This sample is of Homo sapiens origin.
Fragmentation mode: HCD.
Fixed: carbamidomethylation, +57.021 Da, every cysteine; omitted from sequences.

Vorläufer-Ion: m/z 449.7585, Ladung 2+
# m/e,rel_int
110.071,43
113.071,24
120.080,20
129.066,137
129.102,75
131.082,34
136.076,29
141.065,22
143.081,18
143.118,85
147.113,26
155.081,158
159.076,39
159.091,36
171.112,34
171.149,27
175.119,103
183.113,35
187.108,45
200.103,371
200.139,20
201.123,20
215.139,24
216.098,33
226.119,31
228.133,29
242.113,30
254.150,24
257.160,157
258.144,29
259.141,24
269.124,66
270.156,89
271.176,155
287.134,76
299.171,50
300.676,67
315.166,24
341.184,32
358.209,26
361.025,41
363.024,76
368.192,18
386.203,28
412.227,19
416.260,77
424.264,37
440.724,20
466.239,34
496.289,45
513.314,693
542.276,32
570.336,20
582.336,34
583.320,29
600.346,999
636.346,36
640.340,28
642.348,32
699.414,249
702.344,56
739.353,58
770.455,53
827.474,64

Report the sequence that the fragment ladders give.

The precursor is at m/z 449.7585, its charge is 2+, and its neutral mass is 897.502 Da.

Take water plus a proton (19.018) as the start and read the y series from the C-terminus:
y1 175.119: +156.101 = R
y 416.260: +241.141 = a gap (could be L/I + Q, in either order)
y 513.314: +97.054 = P
y 600.346: +87.032 = S
y 699.414: +99.068 = V
y 770.455: +71.041 = A
y 827.474: +57.019 = G
What remains between the final y ion and the whole peptide (MH+)? 71.04 = A

b ladder (N-terminus first), start = proton (1.007):
b 129.066: +128.059 = a gap (could be Q, or A + G, in either order)
b 200.103: +71.037 = A
b 299.171: +99.068 = V
b 386.203: +87.032 = S

Reading, N- to C-terminus: AGAVSP[241.141 Da]R (unresolved stretches are given as masses).

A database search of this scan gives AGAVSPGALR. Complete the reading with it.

Gap 241.141 -> GAL (241.143)
The peptide's calculated mass is 897.503 Da.

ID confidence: 0.99
Annotated peaks: 175.119 is y1 | 416.260 is y4 | 513.314 is y5 | 257.160 is y5++ | 600.346 is y6 | 300.676 is y6++ | 699.414 is y7 | 770.455 is y8 | 827.474 is y9 | 129.066 is b2 | 200.103 is b3 | 299.171 is b4 | 386.203 is b5 | 271.176 is y2-NH3 | 496.289 is y5-NH3 | 582.336 is y6-H2O | 583.320 is y6-NH3 | 368.192 is b5-H2O | 358.209 is a5 | 143.118 is AV-CO internal | 155.081 is PG internal | 171.112 is AV internal | 187.108 is VS internal | 226.119 is PGA internal | 228.133 is GAV internal | 242.113 is SPG internal | 258.144 is AVS internal | 315.166 is GAVS internal | 341.184 is VSPG internal